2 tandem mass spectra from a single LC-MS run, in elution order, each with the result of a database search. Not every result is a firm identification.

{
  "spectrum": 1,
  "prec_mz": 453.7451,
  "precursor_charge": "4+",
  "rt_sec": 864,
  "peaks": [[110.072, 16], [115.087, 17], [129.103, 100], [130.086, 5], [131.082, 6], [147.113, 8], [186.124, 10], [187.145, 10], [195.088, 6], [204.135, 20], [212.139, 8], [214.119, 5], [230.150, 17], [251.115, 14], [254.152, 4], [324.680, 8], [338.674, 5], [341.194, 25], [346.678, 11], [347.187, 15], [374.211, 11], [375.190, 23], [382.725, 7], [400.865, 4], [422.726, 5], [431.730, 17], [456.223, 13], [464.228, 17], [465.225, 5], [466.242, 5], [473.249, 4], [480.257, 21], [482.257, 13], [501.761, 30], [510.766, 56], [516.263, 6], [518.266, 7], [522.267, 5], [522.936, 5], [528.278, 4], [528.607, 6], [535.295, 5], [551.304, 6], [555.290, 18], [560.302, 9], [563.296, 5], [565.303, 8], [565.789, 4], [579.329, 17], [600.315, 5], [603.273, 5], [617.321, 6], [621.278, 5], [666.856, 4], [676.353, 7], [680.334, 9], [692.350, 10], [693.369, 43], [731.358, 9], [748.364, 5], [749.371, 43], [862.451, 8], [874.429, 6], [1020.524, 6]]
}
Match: TKPH(+15.99)VNVGTIGHVDHGK
Confidence: 55%
Alternatives: TKP(+15.99)HVNVGTIGHVDHGK [20%]
Localization is not certain.
Neutral mass: 1810.951 Da
What each peak is for the leading candidate:
147.11 y(1)
204.14 y(2)
341.19 y(3)
456.22 y(4)
555.29 y(5)
692.35 y(6)
346.68 y(6)++
749.37 y(7)
375.19 y(7)++
862.45 y(8)
431.73 y(8)++
482.26 y(9)++
1020.52 y(10)
510.77 y(10)++
560.30 y(11)++
617.32 y(12)++
666.86 y(13)++
528.28 y(15)+++
230.15 b(2)
480.26 b(4)
579.33 b(5)
693.37 b(6)
347.19 b(6)++
374.21 b(11)+++
129.10 y(1)-H2O
130.09 y(1)-NH3
186.12 y(2)-H2O
731.36 y(7)-H2O
422.73 y(8)-H2O++
473.25 y(9)-H2O++
501.76 y(10)-H2O++
212.14 b(2)-H2O
338.67 b(6)-NH3++
195.09 internal GH
214.12 internal VN
251.12 internal PH(+15.99)
464.23 internal PH(+15.99)VN
466.24 internal H(+15.99)VNV
563.30 internal PH(+15.99)VNV
110.07 immonium H

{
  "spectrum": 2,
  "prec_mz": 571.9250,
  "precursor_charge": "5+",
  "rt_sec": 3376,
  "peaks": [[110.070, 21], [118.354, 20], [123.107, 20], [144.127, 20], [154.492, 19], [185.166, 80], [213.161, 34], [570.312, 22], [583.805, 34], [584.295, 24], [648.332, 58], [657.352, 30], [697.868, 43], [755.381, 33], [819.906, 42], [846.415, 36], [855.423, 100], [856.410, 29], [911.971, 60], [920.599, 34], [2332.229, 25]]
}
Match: IVQAGKPLLIIAEDVEGEALATLVLNK, carrying a calcium ion in place of two protons (+37.947 Da) at an undetermined site
Confidence: 40%
Neutral mass: 2854.589 Da
What each peak is:
583.81 y(11)++
648.33 y(12)++
697.87 y(13)++
755.38 y(14)++
819.91 y(15)++
855.42 y(16)++
911.97 y(17)++
213.16 b(2)
920.60 b(9)
846.42 y(16)-H2O++
185.17 a(2)

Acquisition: Sample: Desulfofundulus sp. TPOSR. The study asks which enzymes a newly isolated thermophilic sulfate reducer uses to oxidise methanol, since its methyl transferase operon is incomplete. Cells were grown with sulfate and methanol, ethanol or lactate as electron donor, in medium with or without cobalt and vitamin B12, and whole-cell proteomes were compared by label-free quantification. Sample details: strain: TPOSR (DSM 110707); genome: GCF_011393055.1; material: cells; treatment: lactate (20 mM) as electron donor; time: mid-exponential phase. Digestion enzyme: trypsin. Instrument: Orbitrap Exploris 480, HCD.